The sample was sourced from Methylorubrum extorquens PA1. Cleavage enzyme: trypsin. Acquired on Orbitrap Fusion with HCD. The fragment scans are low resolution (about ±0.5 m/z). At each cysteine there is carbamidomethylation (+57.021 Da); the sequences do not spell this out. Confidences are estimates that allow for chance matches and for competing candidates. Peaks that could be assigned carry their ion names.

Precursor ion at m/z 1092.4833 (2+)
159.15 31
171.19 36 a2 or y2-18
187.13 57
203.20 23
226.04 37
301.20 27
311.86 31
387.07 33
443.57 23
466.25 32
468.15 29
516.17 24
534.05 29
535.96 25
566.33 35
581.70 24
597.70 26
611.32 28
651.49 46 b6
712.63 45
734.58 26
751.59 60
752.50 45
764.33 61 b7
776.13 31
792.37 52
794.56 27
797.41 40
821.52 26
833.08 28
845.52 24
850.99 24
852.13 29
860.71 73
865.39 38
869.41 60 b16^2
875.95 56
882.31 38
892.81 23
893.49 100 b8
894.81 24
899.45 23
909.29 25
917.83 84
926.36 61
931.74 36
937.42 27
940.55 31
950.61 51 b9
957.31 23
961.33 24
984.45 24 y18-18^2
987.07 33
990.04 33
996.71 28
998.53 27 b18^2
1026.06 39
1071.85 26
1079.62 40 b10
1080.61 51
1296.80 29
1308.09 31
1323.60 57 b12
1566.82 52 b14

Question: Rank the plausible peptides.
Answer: VVSVEHIEGEDENENGEEAV [very high]

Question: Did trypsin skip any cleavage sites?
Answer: None present.